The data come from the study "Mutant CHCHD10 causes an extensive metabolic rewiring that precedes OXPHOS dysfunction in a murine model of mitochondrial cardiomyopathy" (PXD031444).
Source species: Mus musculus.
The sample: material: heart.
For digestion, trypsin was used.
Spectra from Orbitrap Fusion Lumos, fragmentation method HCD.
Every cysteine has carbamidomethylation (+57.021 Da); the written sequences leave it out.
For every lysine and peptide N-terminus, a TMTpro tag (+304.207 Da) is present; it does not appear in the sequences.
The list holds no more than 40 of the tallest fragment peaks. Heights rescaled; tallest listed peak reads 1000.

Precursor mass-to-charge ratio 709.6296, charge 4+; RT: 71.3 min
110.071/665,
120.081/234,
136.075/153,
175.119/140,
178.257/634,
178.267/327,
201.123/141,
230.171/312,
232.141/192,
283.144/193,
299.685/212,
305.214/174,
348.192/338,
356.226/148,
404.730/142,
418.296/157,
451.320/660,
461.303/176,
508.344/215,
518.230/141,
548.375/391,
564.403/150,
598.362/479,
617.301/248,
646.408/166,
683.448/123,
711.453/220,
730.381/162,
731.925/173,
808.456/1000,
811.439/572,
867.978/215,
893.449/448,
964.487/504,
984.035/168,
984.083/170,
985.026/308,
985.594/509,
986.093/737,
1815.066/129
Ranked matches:
- VGHIPVHFTDVDLHAYIVGNDGR (confidence 99%)
Mods: only the fixed ones | Elemental formula: C122[13C]7H196N34[15N]2O36 | Calculated monoisotopic mass: 2834.4789 Da | Precursor mass error: +3.7 ppm | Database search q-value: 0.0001 | Measured neutral mass: 2834.489 Da | Stretches of unproven order: V1-G2, P5-D12, G19-D21
Fragment matches: 110.071: imm(H); 120.081: imm(F); 136.075: imm(Y); 175.119: y1; 232.141: y2; 299.685: b3 2+; 305.214: tag ion; 348.192: int(AYI); 356.226: b4 2+; 461.303: b2; 518.230: y5; 598.362: b3; 617.301: y6; 683.448: a4; 711.453: b4; 730.381: y7; 811.439: b12 2+; 867.978: b13 2+; 893.449: y8; 964.487: y9